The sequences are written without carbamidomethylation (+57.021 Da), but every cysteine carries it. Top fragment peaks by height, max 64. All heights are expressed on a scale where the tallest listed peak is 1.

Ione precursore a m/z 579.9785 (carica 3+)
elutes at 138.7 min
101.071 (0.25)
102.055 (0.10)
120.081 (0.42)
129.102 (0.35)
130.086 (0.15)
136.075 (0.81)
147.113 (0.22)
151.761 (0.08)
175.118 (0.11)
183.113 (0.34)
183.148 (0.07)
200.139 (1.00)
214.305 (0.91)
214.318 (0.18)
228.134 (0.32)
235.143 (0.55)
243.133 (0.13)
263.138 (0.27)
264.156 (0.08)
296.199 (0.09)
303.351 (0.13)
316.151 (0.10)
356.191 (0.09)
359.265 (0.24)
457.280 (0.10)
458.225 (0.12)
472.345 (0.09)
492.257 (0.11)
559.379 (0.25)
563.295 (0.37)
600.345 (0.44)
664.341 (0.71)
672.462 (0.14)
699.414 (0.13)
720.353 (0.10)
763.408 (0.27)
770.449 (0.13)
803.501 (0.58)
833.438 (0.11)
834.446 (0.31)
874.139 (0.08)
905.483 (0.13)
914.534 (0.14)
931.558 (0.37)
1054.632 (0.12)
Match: VYLGSAELAAVTAM(ox)LGR [0.99]
Chemical formula: C76H128N20O24S; Calculated mass: 1736.9131 Da; Precursor mass error: +0.3 ppm; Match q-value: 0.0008; Protein: Aconitate hydratase B (acnB, B9L6J0); Observed mass: 1736.914 Da; Order not shown by the fragments: V1-Y2, L3-E7, M14-G16
Fragment matches: 175.118 = y1+, 492.257 = y4+, 563.295 = y5+, 664.341 = y6+, 763.408 = y7+, 834.446 = y8+, 905.483 = y9+, 263.138 = b2+, 720.353 = b7+, 833.438 = b8+, 600.345 = y6-CH4SO+, 699.414 = y7-CH4SO+, 770.449 = y8-CH4SO+, 235.143 = a2+, 102.055 = imm E, 136.075 = imm Y

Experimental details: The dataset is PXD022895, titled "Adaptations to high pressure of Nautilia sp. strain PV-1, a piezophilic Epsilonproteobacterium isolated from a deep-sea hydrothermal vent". The sample analysed here came from Nautilia sp. PV-1. Recorded for this sample: strain: PV-1; material: cells; genome: NZ_CP026530. The proteins had been digested by trypsin. The mass spectrometer was Q Exactive HF.